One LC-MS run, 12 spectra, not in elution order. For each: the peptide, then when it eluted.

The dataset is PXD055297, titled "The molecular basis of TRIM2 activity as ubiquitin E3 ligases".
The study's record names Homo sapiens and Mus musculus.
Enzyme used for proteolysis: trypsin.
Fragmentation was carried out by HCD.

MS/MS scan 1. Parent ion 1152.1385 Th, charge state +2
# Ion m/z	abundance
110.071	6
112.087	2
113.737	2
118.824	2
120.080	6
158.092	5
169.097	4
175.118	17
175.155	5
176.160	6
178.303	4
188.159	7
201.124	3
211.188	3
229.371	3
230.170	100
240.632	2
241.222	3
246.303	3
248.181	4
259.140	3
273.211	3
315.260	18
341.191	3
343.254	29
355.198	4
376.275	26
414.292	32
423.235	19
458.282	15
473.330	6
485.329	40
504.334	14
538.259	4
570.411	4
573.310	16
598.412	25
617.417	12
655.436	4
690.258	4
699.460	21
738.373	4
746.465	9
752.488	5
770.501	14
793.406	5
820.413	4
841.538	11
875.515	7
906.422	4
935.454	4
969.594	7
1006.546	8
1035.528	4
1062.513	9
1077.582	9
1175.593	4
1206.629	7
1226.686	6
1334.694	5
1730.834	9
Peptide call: [TMT6plex]-LAALTAAQQEAMEELQK[TMT6plex], probability 99%
Peak annotations:
| m/z | ion |
|---|---|
| 230.170 | cleaved tag |
| 315.260 | a1 |
| 343.254 | b1 |
| 376.275 | y1 |
| 414.292 | b2 |
| 485.329 | b3 |
| 504.334 | y2 |
| 598.412 | b4 |
| 617.417 | y3 |
| 699.460 | b5 |
| 746.465 | y4 |
| 752.488 | b6-H2O |
| 770.501 | b6 |
| 841.538 | b7 |
| 875.515 | y5 |
| 969.594 | b8 |
| 1006.546 | y6 |
| 1077.582 | y7 |
| 1206.629 | y8 |
| 1226.686 | b10 |
| 1334.694 | y9 |
Retention time: 86.3 min

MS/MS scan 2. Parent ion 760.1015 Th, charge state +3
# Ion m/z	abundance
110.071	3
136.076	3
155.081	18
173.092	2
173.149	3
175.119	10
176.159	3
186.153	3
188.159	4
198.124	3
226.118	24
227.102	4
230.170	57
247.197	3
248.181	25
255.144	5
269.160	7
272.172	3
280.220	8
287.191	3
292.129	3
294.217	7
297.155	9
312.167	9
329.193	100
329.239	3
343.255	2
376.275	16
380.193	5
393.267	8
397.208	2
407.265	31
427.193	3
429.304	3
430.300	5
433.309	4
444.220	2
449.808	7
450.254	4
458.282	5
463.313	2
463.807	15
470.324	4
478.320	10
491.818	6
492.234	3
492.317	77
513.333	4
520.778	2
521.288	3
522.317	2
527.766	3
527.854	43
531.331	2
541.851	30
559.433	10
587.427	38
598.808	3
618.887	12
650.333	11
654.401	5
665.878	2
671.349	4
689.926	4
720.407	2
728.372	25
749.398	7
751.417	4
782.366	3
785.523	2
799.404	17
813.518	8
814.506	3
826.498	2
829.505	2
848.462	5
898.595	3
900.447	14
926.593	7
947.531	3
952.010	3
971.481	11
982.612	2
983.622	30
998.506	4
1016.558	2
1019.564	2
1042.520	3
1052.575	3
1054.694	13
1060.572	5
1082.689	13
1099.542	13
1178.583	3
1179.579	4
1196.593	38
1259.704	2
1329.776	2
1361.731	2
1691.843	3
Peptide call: [TMT6plex]-K[TMT6plex]PELGVPGAATAGGGLDGPR, probability 99%
Peak annotations:
| m/z | ion |
|---|---|
| 155.081 | int(PG) |
| 173.092 | int(AT) |
| 175.119 | y1 |
| 226.118 | int(PGA) |
| 227.102 | int(PE) |
| 230.170 | cleaved tag |
| 255.144 | y2-NH3 |
| 272.172 | y2 |
| 294.217 | b1 2+ |
| 297.155 | int(PGAA) |
| 312.167 | y3-NH3 |
| 329.193 | y3 |
| 397.208 | int(PELG) |
| 407.265 | b3 2+ |
| 427.193 | y4-NH3 |
| 444.220 | y4 |
| 463.807 | b4 2+ |
| 492.317 | b5 2+ |
| 541.851 | b6 2+ |
| 559.433 | a1 |
| 587.427 | b1 |
| 598.808 | y14 2+ |
| 618.887 | b8 2+ |
| 654.401 | b9 2+ |
| 671.349 | y7 |
| 689.926 | b10 2+ |
| 728.372 | y8 |
| 782.366 | y9-NH3 |
| 785.523 | a3 |
| 799.404 | y9 |
| 813.518 | b3 |
| 900.447 | y10 |
| 926.593 | b4 |
| 971.481 | y11 |
| 983.622 | b5 |
| 1042.520 | y12 |
| 1052.575 | b19 2+ |
| 1054.694 | a6 |
| 1082.689 | b6 |
| 1099.542 | y13 |
| 1178.583 | y14-H2O |
| 1179.579 | y14-NH3 |
| 1196.593 | y14 |
| 1691.843 | y19 |
Retention time: 53.8 min

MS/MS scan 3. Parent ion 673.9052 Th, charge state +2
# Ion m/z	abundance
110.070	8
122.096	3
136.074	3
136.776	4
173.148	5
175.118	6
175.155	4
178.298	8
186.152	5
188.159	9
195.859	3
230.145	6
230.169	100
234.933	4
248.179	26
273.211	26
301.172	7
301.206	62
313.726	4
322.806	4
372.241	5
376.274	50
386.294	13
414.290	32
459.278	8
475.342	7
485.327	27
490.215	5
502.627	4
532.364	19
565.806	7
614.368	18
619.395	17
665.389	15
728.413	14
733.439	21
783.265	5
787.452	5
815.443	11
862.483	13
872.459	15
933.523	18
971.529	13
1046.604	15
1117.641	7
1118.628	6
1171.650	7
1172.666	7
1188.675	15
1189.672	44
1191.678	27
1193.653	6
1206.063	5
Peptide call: [TMT6plex]-ALAENSGVK[TMT6plex], probability 99%
Peak annotations:
| m/z | ion |
|---|---|
| 230.169 | cleaved tag |
| 273.211 | a1 |
| 301.206 | b1 |
| 376.274 | y1 |
| 386.294 | a2 |
| 414.290 | b2 |
| 475.342 | y2 |
| 485.327 | b3 |
| 532.364 | y3 |
| 614.368 | b4 |
| 619.395 | y4 |
| 665.389 | precursor-NH3 2+ |
| 728.413 | b5 |
| 733.439 | y5 |
| 787.452 | a6 |
| 815.443 | b6 |
| 862.483 | y6 |
| 872.459 | b7 |
| 933.523 | y7 |
| 971.529 | b8 |
| 1046.604 | y8 |
Retention time: 33.3 min

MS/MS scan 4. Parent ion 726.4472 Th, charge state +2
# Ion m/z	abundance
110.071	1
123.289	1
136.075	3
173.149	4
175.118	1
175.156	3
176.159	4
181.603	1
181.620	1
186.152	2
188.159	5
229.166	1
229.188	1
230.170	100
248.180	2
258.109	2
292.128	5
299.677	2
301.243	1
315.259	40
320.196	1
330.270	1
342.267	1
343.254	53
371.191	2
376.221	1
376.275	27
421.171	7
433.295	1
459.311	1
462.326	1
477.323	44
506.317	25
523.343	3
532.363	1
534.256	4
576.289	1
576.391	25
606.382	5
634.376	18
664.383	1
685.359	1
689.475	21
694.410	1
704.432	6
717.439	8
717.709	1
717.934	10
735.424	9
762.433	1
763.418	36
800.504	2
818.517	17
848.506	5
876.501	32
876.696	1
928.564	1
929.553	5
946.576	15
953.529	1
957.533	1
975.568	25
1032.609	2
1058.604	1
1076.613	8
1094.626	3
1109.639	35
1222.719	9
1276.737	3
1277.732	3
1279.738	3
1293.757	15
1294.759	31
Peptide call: [TMT6plex]-IYQELVTK[TMT6plex], probability 99%
Peak annotations:
| m/z | ion |
|---|---|
| 136.075 | Imm-Y |
| 230.170 | cleaved tag |
| 258.109 | int(QE) |
| 292.128 | int(YQ) |
| 315.259 | a1 |
| 343.254 | b1 |
| 371.191 | int(QEL) |
| 376.275 | y1 |
| 421.171 | int(YQE) |
| 459.311 | y2-H2O |
| 477.323 | y2 |
| 506.317 | b2 |
| 534.256 | int(YQEL) |
| 576.391 | y3 |
| 606.382 | a3 |
| 634.376 | b3 |
| 689.475 | y4 |
| 717.439 | precursor-H2O 2+ |
| 717.934 | precursor-NH3 2+ |
| 735.424 | a4 |
| 763.418 | b4 |
| 800.504 | y5-H2O |
| 818.517 | y5 |
| 848.506 | a5 |
| 876.501 | b5 |
| 928.564 | y6-H2O |
| 929.553 | y6-NH3 |
| 946.576 | y6 |
| 975.568 | b6 |
| 1058.604 | b7-H2O |
| 1076.613 | b7 |
| 1109.639 | y7 |
Retention time: 65.3 min

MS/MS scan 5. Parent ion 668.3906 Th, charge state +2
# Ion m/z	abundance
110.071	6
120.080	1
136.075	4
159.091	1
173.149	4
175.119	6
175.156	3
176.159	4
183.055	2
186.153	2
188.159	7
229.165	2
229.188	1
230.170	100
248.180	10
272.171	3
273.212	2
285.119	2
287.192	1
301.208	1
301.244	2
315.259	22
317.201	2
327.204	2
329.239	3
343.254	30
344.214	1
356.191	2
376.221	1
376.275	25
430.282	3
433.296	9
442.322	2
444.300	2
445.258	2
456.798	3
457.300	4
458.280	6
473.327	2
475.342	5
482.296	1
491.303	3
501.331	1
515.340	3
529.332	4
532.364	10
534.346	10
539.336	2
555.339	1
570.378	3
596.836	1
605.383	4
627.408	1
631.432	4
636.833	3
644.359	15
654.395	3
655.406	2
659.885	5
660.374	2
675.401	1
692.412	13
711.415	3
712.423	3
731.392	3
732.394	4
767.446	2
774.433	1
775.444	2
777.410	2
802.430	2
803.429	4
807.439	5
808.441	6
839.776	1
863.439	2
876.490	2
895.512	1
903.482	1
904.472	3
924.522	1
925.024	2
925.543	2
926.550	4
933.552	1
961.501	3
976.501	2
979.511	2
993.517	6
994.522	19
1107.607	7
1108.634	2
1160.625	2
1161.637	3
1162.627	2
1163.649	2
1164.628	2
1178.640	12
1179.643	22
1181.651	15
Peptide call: [TMT6plex]-IWDSATGK[TMT6plex], probability 99%
Peak annotations:
| m/z | ion |
|---|---|
| 159.091 | Imm-W |
| 230.170 | cleaved tag |
| 315.259 | a1 |
| 343.254 | b1 |
| 376.275 | y1 |
| 433.296 | y2 |
| 529.332 | b2 |
| 534.346 | y3 |
| 605.383 | y4 |
| 644.359 | b3 |
| 692.412 | y5 |
| 731.392 | b4 |
| 774.433 | a5 |
| 802.430 | b5 |
| 807.439 | y6 |
| 903.482 | b6 |
| 976.501 | y7-NH3 |
| 993.517 | y7 |
Retention time: 54.5 min

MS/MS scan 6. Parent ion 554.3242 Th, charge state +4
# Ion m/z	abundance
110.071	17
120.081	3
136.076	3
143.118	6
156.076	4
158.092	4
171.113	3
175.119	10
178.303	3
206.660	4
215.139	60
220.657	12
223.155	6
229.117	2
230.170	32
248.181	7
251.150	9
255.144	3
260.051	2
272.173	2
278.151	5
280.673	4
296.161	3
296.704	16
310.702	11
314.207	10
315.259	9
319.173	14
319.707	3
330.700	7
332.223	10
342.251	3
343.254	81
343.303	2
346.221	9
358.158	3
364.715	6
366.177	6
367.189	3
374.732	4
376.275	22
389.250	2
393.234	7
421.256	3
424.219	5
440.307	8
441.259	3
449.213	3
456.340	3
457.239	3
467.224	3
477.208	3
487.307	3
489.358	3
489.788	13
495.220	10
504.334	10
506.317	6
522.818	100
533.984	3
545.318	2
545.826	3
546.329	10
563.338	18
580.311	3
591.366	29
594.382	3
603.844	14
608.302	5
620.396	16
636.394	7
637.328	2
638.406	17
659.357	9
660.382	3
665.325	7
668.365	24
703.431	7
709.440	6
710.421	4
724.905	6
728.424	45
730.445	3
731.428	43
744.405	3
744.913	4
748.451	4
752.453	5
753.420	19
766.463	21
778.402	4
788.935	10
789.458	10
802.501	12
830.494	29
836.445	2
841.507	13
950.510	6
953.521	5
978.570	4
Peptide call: [TMT6plex]-LPPTAGLEDLHIHSQK[TMT6plex], probability 99%
Peak annotations:
| m/z | ion |
|---|---|
| 110.071 | Imm-H |
| 143.118 | int(GL-CO) |
| 171.113 | int(GL) |
| 223.155 | int(LH-CO) |
| 229.117 | int(DL) |
| 230.170 | cleaved tag |
| 251.150 | int(LH) |
| 278.151 | int(PPT-H2O) |
| 296.161 | int(PPT) |
| 315.259 | a1 |
| 343.254 | b1 |
| 358.158 | int(LED) |
| 364.715 | y4 2+ |
| 366.177 | int(DLH) |
| 376.275 | y1 |
| 421.256 | y5 2+ |
| 424.219 | int(PPTAG) |
| 440.307 | b2 |
| 487.307 | y2-NH3 |
| 489.788 | y6 2+ |
| 495.220 | int(EDLH) |
| 504.334 | y2 |
| 546.329 | y7 2+ |
| 591.366 | y3 |
| 603.844 | y8 2+ |
| 620.396 | b4-H2O |
| 638.406 | b4 |
| 659.357 | y9-H2O 2+ |
| 668.365 | y9 2+ |
| 709.440 | b5 |
| 710.421 | y4-H2O |
| 724.905 | y10 2+ |
| 728.424 | y4 |
| 744.405 | y11-H2O 2+ |
| 744.913 | y11-H2O 2+ isotope |
| 748.451 | b6-H2O |
| 753.420 | y11 2+ |
| 766.463 | b6 |
| 788.935 | y12 2+ |
| 841.507 | y5 |
| 978.570 | y6 |
Retention time: 58.5 min

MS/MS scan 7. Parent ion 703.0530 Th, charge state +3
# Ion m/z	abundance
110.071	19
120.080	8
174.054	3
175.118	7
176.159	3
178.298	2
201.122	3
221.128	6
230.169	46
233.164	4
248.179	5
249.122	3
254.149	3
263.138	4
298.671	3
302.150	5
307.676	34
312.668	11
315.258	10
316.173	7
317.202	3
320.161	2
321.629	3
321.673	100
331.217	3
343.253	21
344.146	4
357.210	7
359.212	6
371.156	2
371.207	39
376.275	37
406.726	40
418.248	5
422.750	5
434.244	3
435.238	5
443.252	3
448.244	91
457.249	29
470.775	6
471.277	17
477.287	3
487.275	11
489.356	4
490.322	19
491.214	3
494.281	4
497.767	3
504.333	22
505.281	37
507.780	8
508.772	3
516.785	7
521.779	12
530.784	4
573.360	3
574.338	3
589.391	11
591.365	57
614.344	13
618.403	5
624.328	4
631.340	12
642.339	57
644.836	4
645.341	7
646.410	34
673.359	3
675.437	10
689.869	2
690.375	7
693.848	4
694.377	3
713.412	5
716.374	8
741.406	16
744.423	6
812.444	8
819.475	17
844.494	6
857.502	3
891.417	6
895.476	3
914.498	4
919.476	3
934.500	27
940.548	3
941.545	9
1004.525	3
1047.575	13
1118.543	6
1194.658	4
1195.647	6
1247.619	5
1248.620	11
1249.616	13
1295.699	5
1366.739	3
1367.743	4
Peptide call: [TMT6plex]-STSHVATFLDDLSQK[TMT6plex], probability 99%
Peak annotations:
| m/z | ion |
|---|---|
| 110.071 | Imm-H |
| 120.080 | Imm-F |
| 201.122 | int(LS) |
| 221.128 | int(TF-CO) |
| 230.169 | cleaved tag |
| 249.122 | int(TF) |
| 302.150 | int(ATF-H2O) |
| 312.668 | b4-H2O 2+ |
| 317.202 | b1 |
| 320.161 | int(ATF) |
| 321.673 | b4 2+ |
| 344.146 | int(LDD) |
| 371.207 | b5 2+ |
| 376.275 | y1 |
| 406.726 | b6 2+ |
| 418.248 | b2 |
| 448.244 | b7-H2O 2+ |
| 457.249 | b7 2+ |
| 477.287 | a3 |
| 487.275 | b3-H2O |
| 491.214 | int(FLDD) |
| 504.333 | y2 |
| 505.281 | b3 |
| 521.779 | b8-H2O 2+ |
| 530.784 | b8 2+ |
| 573.360 | y3-H2O |
| 574.338 | y3-NH3 |
| 591.365 | y3 |
| 614.344 | a4 |
| 624.328 | b4-H2O |
| 642.339 | b4 |
| 644.836 | b10 2+ |
| 713.412 | a5 |
| 741.406 | b5 |
| 812.444 | b6 |
| 819.475 | y5 |
| 895.476 | b7-H2O |
| 934.500 | y6 |
| 1194.658 | y8 |
| 1295.699 | y9 |
| 1366.739 | y10 |
| 1367.743 | y10 isotope |
Further peaks fit a co-eluting peptide: [TMT6plex]-TYHILTPLPPEELK[TMT6plex], 3+, precursor 703.75. Ions: y2 489.356, b2 494.281, y3 618.403, b3 631.340, b4 744.423, y5 844.494, b5 857.502, y6 941.545
Retention time: 72.2 min

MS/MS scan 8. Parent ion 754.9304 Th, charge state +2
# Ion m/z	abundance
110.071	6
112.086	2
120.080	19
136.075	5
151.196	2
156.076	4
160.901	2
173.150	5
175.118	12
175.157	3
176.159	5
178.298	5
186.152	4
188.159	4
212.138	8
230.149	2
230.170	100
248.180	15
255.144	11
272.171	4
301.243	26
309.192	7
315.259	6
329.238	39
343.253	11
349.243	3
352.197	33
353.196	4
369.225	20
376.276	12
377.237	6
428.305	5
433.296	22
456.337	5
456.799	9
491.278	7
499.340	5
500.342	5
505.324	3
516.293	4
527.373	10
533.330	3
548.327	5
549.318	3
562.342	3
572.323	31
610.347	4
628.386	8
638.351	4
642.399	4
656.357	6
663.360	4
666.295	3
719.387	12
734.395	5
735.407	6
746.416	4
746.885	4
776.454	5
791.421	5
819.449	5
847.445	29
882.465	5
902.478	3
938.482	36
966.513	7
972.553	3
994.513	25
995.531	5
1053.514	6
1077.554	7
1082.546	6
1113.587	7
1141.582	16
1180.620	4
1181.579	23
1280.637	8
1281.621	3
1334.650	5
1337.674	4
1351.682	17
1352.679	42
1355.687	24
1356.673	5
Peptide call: [TMT6plex]-VVAEFWDGK[TMT6plex], probability 99%
Peak annotations:
| m/z | ion |
|---|---|
| 120.080 | Imm-F |
| 230.170 | cleaved tag |
| 301.243 | a1 |
| 329.238 | b1 |
| 376.276 | y1 |
| 428.305 | b2 |
| 433.296 | y2 |
| 499.340 | b3 |
| 548.327 | y3 |
| 628.386 | b4 |
| 734.395 | y4 |
| 746.416 | precursor-NH3 2+ |
| 1180.620 | y8 |
Retention time: 77.8 min

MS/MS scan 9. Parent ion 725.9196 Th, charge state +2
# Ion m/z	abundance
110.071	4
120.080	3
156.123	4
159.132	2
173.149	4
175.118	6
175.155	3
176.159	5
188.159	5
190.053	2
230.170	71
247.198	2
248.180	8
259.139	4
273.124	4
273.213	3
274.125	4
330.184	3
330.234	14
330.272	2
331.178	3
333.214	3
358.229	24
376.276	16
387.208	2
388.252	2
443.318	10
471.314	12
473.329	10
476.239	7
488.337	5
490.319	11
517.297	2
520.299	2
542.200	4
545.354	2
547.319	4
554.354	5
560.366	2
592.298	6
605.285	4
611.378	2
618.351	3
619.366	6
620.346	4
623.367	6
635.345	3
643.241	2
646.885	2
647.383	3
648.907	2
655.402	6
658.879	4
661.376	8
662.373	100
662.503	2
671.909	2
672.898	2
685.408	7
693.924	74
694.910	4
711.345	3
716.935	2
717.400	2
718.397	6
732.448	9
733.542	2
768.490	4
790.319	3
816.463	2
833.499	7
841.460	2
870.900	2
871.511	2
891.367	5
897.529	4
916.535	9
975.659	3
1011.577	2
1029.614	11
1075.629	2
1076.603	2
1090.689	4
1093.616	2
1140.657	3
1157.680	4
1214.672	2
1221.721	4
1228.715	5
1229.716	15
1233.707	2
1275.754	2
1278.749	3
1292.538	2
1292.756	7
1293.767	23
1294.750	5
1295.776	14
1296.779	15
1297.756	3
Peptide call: [TMT6plex]-QLM[Oxidation]TLENK[TMT6plex], probability 99%
Peak annotations:
| m/z | ion |
|---|---|
| 230.170 | cleaved tag |
| 330.234 | a1 |
| 358.229 | b1 |
| 376.276 | y1 |
| 443.318 | a2 |
| 471.314 | b2 |
| 490.319 | y2 |
| 547.319 | y7 2+ |
| 554.354 | b3-CH4SO |
| 618.351 | b3 |
| 619.366 | y3 |
| 655.402 | b4-CH4SO |
| 693.924 | precursor-CH4SO 2+ |
| 717.400 | precursor-NH3 2+ |
| 732.448 | y4 |
| 816.463 | y5-NH3 |
| 833.499 | y5 |
| 897.529 | b6-CH4SO |
| 916.535 | y6-CH4SO |
| 1011.577 | b7-CH4SO |
| 1029.614 | y7-CH4SO |
| 1076.603 | y7-NH3 |
| 1093.616 | y7 |
Retention time: 43.1 min

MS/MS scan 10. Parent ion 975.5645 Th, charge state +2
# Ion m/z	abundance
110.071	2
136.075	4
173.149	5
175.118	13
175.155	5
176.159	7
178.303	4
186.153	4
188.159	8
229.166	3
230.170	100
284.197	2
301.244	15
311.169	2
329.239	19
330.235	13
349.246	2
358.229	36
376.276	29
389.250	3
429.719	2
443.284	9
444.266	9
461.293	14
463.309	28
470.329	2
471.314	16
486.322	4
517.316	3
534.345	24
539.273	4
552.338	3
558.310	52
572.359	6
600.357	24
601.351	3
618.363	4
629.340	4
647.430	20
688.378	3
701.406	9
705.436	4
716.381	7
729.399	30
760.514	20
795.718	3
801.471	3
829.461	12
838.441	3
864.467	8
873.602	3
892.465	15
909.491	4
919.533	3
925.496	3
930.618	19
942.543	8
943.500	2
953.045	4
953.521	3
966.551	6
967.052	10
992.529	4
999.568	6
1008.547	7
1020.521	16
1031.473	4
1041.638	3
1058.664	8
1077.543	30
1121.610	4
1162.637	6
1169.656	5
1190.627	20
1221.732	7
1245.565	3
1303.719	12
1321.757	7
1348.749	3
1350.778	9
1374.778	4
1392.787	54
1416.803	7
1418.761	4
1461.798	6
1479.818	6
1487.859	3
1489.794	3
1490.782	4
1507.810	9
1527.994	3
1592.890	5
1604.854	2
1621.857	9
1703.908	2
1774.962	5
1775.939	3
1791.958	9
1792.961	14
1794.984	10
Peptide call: [TMT6plex]-QLEEYQGILLASK[TMT6plex], probability 90%
Peak annotations:
| m/z | ion |
|---|---|
| 136.075 | Imm-Y |
| 230.170 | cleaved tag |
| 284.197 | int(GIL) |
| 330.235 | a1 |
| 358.229 | b1 |
| 376.276 | y1 |
| 463.309 | y2 |
| 471.314 | b2 |
| 517.316 | y3-NH3 |
| 534.345 | y3 |
| 572.359 | a3 |
| 600.357 | b3 |
| 647.430 | y4 |
| 701.406 | a4 |
| 729.399 | b4 |
| 760.514 | y5 |
| 864.467 | a5 |
| 873.602 | y6 |
| 892.465 | b5 |
| 930.618 | y7 |
| 967.052 | precursor-NH3 2+ |
| 992.529 | a6 |
| 1020.521 | b6 |
| 1077.543 | b7 |
| 1162.637 | a8 |
| 1190.627 | b8 |
| 1221.732 | y9 |
| 1303.719 | b9 |
| 1350.778 | y10 |
| 1416.803 | b10 |
| 1479.818 | y11 |
Retention time: 78.5 min

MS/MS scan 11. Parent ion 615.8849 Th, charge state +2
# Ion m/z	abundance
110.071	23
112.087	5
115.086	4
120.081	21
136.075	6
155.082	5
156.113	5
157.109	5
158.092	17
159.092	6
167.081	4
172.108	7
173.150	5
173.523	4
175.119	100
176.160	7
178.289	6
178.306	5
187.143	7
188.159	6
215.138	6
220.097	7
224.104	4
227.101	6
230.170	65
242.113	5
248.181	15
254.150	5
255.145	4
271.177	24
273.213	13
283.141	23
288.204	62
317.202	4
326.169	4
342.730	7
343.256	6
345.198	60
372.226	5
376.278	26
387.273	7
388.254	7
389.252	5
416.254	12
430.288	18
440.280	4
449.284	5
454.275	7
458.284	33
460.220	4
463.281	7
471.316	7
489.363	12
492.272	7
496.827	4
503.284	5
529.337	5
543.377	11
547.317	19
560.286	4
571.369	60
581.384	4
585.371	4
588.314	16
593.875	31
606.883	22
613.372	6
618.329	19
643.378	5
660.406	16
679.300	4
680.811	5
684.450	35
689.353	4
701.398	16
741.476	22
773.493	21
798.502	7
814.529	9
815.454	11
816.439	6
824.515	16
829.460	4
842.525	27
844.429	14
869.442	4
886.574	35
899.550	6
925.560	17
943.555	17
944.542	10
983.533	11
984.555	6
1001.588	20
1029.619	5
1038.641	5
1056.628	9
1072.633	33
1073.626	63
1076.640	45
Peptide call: [TMT6plex]-DLLLGTTLR, probability 99%
Peak annotations:
| m/z | ion |
|---|---|
| 112.087 | Imm-R-NH3 |
| 157.109 | y1-H2O |
| 158.092 | y1-NH3 |
| 175.119 | y1 |
| 187.143 | int(TL-CO) |
| 215.138 | int(TL) |
| 230.170 | cleaved tag |
| 271.177 | y2-NH3 |
| 288.204 | y2 |
| 317.202 | a1 |
| 345.198 | b1 |
| 372.226 | y3-NH3 |
| 389.252 | y3 |
| 430.288 | a2 |
| 458.284 | b2 |
| 543.377 | a3 |
| 547.317 | y5 |
| 571.369 | b3 |
| 606.883 | precursor-H2O 2+ |
| 643.378 | y6-NH3 |
| 660.406 | y6 |
| 684.450 | b4 |
| 741.476 | b5 |
| 773.493 | y7 |
| 814.529 | a6 |
| 824.515 | b6-H2O |
| 842.525 | b6 |
| 886.574 | y8 |
| 925.560 | b7-H2O |
| 943.555 | b7 |
| 1038.641 | b8-H2O |
Retention time: 69.5 min

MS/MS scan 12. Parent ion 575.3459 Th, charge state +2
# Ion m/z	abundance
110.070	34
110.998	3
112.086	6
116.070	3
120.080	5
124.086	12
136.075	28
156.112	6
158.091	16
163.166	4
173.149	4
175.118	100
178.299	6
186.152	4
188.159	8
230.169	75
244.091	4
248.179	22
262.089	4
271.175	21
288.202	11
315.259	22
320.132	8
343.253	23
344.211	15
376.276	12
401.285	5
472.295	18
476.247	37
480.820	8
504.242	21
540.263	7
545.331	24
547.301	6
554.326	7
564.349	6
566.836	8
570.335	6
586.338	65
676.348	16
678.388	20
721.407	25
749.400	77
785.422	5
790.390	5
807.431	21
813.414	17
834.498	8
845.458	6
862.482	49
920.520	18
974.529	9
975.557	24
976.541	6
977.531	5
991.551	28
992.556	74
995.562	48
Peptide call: [TMT6plex]-IENYLLR, probability 99%
Peak annotations:
| m/z | ion |
|---|---|
| 112.086 | Imm-R-NH3 |
| 136.075 | Imm-Y |
| 158.091 | y1-NH3 |
| 175.118 | y1 |
| 230.169 | cleaved tag |
| 244.091 | int(EN) |
| 271.175 | y2-NH3 |
| 288.202 | y2 |
| 315.259 | a1 |
| 343.253 | b1 |
| 401.285 | y3 |
| 472.295 | b2 |
| 564.349 | y4 |
| 586.338 | b3 |
| 678.388 | y5 |
| 721.407 | a4 |
| 749.400 | b4 |
| 807.431 | y6 |
| 845.458 | b5-NH3 |
| 862.482 | b5 |
| 975.557 | b6 |
Retention time: 66.1 min